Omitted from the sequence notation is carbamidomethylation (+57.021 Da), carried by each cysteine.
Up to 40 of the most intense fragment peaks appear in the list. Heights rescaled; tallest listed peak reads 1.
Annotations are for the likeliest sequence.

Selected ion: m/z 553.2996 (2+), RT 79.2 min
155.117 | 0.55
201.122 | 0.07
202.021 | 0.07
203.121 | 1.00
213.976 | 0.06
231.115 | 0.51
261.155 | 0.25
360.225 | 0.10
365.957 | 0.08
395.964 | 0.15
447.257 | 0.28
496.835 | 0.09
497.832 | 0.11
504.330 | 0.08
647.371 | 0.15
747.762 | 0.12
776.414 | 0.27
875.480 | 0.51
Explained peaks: 203.121 [a(2)] | 231.115 [b(2)] | 875.480 [y(9)] | 447.257 [y(5)] | 776.414 [y(8)] | 261.155 [y(3)] | 647.371 [y(7)] | 360.225 [y(4)] | 201.122 [internal-SI]
Sequence: VMVESISVGGK [high]
Mods: none
Molecular formula: C47H84N12O16S
Calculated monoisotopic mass: 1104.5849 Da
Error: -0.2 ppm
Cleavages seen: 6 of 10
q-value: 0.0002

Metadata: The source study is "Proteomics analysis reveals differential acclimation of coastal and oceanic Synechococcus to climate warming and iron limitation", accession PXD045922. Sample details: organism: Synechococcus sp; material: cells; medium: Aquil synthetic seawater. Peptides were generated by digestion with trypsin. The instrument in this experiment was Q Exactive.